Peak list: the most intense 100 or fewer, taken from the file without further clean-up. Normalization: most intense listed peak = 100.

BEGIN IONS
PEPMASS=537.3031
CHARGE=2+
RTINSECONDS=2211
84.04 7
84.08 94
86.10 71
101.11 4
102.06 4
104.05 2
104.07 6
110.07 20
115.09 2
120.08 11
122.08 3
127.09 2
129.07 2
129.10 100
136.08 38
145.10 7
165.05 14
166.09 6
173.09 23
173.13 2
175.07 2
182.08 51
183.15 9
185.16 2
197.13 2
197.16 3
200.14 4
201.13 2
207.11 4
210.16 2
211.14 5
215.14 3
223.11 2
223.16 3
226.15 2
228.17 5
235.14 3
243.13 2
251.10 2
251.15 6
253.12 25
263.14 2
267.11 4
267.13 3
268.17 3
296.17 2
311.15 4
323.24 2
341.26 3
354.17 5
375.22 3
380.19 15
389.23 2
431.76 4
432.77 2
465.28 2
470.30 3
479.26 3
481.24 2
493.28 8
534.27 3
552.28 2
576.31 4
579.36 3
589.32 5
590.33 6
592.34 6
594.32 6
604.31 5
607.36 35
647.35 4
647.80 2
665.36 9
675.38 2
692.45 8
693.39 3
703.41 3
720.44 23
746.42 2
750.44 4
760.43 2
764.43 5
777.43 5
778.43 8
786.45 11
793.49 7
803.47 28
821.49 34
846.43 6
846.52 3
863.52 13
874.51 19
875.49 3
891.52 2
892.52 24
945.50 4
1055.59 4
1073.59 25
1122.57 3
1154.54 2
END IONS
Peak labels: 182.08 = y1 | 253.12 = y2 | 354.17 = y3 | 604.31 = y5 | 846.43 = y7 | 945.50 = y8 | 228.17 = b2 | 341.26 = b3 | 470.30 = b4 | 607.36 = b5 | 720.44 = b6 | 821.49 = b7 | 892.52 = b8 | 210.16 = b2-H2O | 211.14 = b2-NH3 | 323.24 = b3-H2O | 590.33 = b5-NH3 | 703.41 = b6-NH3 | 803.47 = b7-H2O | 874.51 = b8-H2O | 875.49 = b8-NH3 | 101.11 = a1 | 579.36 = a5 | 692.45 = a6 | 793.49 = a7 | 1073.59 = precursor | 145.10 = internal-TA-CO | 173.09 = internal-TA | 197.13 = internal-IT-H2O | 215.14 = internal-IT | 223.16 = internal-HI-CO | 243.13 = internal-IE | 251.15 = internal-HI | 267.11 = internal-EH | 380.19 = internal-IEH | 479.26 = internal-VIEH | 481.24 = internal-EHIT | 493.28 = internal-IEHI | 84.04 = imm E-H2O | 84.08 = imm K-NH3 | 86.10 = imm L/I | 102.06 = imm E | 110.07 = imm H | 136.08 = imm Y
Possible sequences: {"KVIEHITAY": "99%"}
Theoretical neutral mass: 1072.5917 Da
Precursor mass error: -0.0 ppm
Intensity explained: 67%
Bonds covered: 8 of 8
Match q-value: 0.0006
Source protein: Clathrin heavy chain linker domain-containing protein 1 (CLHC1, Q8NHS4)
Residues: 59-67
Organism: Homo sapiens
Neutral mass: 1072.592 Da
Order taken from the database: none

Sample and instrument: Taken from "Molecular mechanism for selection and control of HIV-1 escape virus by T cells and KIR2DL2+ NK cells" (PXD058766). Organisms in this study: Homo sapiens and Human immunodeficiency virus 1. The samples were not digested with a protease. Note that the instrument was Q Exactive HF.